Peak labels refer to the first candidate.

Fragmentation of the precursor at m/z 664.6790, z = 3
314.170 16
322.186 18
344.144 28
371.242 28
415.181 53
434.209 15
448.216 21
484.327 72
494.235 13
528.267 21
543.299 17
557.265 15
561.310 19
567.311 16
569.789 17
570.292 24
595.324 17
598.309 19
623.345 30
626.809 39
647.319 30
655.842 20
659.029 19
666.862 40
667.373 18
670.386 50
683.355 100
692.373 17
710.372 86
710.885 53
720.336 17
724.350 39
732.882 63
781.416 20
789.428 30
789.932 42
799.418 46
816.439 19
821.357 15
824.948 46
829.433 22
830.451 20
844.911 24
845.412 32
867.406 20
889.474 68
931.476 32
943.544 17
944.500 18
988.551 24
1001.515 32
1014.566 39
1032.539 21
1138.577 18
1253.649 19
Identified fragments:
| m/z | ion |
|---|---|
| 484.327 | y4 |
| 944.500 | y8 |
| 1001.515 | y9 |
| 1138.577 | y10 |
| 569.789 | y10++ |
| 598.309 | y11++ |
| 626.809 | y12++ |
| 683.355 | y13++ |
| 732.882 | y14++ |
| 789.428 | y15++ |
| 824.948 | y16++ |
| 889.474 | y17++ |
| 344.144 | b3 |
| 415.181 | b4 |
| 528.267 | b5 |
| 816.439 | y16-NH3++ |
| 314.170 | int(EAL) |
| 789.932 | y15++ iso1 |
Best match: DVEALVLGGHGDDMVPLVR 0.99
Formula: C86H142N24O28S; Theoretical neutral mass: 1991.0146 Da; Precursor error: +0.3 ppm; Matched intensity: 42%; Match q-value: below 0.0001; Protein: Malate dehydrogenase (mdh, Q6ZZC6); Residues: 172-190; Species: Myxococcus xanthus; Residues the ladder does not order: D1-V2, D12-V15, P16-R19

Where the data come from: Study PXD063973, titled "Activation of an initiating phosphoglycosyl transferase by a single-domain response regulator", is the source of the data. Organism(s): Myxococcus xanthus DK 1622. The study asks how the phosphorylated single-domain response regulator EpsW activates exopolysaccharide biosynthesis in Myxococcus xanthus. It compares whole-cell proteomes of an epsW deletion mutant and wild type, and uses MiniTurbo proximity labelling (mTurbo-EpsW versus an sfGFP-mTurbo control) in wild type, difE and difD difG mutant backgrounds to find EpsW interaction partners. The sample: strain: DK1622 background; material: cells. Digestion: trypsin. How were the spectra acquired? On Orbitrap Exploris 480, using HCD.